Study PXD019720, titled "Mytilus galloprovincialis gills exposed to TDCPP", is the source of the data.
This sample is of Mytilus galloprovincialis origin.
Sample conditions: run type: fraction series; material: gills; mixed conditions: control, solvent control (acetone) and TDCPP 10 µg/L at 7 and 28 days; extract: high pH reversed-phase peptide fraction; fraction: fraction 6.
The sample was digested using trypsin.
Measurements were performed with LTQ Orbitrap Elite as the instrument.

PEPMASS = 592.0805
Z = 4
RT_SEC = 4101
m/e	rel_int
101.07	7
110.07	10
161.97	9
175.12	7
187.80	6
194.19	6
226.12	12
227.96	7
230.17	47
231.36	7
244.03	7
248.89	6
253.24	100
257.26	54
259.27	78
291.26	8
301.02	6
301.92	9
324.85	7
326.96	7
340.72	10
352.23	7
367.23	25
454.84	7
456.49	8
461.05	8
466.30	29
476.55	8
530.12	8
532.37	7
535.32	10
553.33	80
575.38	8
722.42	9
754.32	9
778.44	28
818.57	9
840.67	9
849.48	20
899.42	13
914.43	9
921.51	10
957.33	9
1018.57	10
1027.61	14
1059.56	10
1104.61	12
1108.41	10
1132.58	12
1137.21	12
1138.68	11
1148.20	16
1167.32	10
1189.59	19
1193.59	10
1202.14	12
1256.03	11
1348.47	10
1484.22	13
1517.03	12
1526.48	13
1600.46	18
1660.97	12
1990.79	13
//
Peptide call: [TMT6plex]-HVSPAGAAVGGQGLSEADRK[TMT6plex] (fairly high)
Modified residues: a TMT 6/10/11-plex tag on the N-terminus and a TMT 6/10/11-plex tag on K20
Chemical formula: C95[13C]8H171N29[15N]2O32
Mass error: +0.6 ppm
Cleavages seen: 7 of 19
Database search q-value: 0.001
Assigned peaks:
532.37,y2
1104.61,y8
367.23,b1
466.30,b2
553.33,b3
778.44,b6
849.48,b7
535.32,b3-H2O
226.12,int PAG
101.07,immonium Q
110.07,immonium H
230.17,intact tag